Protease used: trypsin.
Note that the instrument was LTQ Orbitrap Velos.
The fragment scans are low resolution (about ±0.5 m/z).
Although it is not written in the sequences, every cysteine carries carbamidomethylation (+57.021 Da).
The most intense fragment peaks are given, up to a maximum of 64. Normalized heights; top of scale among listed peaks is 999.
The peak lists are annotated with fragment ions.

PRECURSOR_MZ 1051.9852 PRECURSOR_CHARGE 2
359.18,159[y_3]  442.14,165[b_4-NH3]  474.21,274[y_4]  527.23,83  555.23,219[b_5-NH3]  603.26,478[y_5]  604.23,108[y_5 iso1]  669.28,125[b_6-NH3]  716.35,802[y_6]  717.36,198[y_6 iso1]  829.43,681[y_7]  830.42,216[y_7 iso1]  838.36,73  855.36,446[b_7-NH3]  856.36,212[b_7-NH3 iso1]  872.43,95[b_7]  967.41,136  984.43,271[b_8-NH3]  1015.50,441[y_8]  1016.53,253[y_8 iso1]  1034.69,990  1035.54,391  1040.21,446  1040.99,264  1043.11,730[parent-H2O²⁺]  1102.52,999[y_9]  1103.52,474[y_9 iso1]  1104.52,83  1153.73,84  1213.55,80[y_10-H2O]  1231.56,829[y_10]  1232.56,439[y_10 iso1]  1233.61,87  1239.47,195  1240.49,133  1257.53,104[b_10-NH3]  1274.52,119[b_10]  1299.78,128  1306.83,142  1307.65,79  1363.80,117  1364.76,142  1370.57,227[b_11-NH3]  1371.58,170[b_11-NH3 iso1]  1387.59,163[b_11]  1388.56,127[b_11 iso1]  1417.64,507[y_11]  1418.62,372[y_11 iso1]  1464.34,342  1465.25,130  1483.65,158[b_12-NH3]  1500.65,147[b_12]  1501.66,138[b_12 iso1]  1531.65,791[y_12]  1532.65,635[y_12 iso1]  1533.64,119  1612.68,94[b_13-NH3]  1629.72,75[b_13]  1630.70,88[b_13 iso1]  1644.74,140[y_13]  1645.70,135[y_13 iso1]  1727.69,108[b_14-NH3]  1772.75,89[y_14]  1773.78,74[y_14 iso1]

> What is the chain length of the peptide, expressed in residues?
17 residues long.

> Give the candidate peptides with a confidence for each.
QSDQINWESWLLEDSSR(+10) (0.99)